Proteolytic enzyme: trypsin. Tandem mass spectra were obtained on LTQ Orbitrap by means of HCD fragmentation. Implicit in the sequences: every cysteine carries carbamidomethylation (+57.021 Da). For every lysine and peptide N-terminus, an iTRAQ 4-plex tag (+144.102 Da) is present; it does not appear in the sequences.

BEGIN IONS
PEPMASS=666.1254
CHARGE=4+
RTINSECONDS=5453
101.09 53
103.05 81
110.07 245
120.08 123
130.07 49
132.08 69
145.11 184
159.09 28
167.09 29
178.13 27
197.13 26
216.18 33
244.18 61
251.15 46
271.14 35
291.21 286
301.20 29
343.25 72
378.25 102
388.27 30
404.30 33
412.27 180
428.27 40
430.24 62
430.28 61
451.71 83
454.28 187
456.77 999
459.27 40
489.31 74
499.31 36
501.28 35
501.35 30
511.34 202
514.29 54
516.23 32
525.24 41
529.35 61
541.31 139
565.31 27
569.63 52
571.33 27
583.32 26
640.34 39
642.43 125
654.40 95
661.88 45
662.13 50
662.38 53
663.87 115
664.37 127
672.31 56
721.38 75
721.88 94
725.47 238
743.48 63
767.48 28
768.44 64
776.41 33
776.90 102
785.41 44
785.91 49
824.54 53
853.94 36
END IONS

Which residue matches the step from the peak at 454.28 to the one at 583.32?
The observed gap, 129.04, agrees with the residue mass of glutamate (E), 129.04.

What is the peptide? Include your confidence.
1. VVSVLTVLHQDWLN[+0.9840]GKEYK, almost certain, 98%

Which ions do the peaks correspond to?
Imm-H 110.07; cleaved tag 145.11; Imm-W 159.09; a1 216.18; b1 244.18; LH internal 251.15; y1 291.21; b2 343.25; b3-H2O 412.27; b3 430.28; y2 454.28; y5(2+) 456.77; GKE internal 459.27; a4 501.35; b4-H2O 511.34; y6(2+) 514.29; b4 529.35; y3-H2O 565.31; y11(3+) 569.63; y3 583.32; y13(3+) 640.34; b5 642.43; prec-NH3(4+) 661.88; prec-NH3(4+) isotope 662.13; prec-NH3(4+) 2nd isotope 662.38; y8(2+) 663.87; y8(2+) isotope 664.37; y9(2+) 721.38; y9(2+) isotope 721.88; b6-H2O 725.47; b6 743.48; y10-H2O(2+) 776.41; y10-NH3(2+) 776.90; y10(2+) 785.41; y10(2+) isotope 785.91; b7-H2O 824.54; y11(2+) 853.94

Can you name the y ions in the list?
y1, y2, y3, y5, y6, y8, y9, y10, y11 and y13.

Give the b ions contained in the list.
b1, b2, b3, b4, b5 and b6.

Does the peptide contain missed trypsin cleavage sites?
1 skipped, after K16.

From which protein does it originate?
Immunoglobulin gamma-1 heavy chain (P0DOX5), residues 304 to 322; it is shared, with other genes numbering 3.